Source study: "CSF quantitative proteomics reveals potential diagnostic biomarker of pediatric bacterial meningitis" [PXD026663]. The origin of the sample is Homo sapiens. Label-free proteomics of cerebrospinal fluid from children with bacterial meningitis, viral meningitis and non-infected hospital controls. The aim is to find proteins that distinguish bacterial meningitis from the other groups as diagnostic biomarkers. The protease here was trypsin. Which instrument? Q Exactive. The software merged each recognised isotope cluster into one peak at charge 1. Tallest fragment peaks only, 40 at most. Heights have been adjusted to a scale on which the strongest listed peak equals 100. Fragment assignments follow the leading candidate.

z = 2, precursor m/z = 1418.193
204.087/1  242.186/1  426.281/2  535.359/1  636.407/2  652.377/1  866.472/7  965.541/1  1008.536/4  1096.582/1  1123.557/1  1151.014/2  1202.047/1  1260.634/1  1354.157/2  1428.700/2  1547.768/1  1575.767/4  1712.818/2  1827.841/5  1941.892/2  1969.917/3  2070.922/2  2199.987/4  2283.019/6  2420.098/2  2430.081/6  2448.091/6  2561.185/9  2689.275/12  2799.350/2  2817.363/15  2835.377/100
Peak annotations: precursor 2835.377 | b22 2689.275 | b21 2561.185 | b7 866.472 | b20 2448.091 | b20-H2O 2430.081 | b19-H2O 2283.019 | b15 1827.841 | b18 2199.987 | y8 1008.536 | b13 1575.767 | y16 1969.917 | b17 2070.922 | b3 426.281 | b12 1428.700 | a20 2420.098 | b14 1712.818 | b19 2+ 1151.014 | y5 636.407 | b16 1941.892 | a2 242.186 | y9 1123.557 | y10 1260.634 | b9 1096.582 | b8 965.541 | y4 535.359 | b5 652.377 | a13 1547.768
Peptide candidates:
1) [Carbamidomethyl]-LVRPEVDVMC[Carbamidomethyl]TAFHDNEETFLKK: 0.70
Observed mass: 2834.371 Da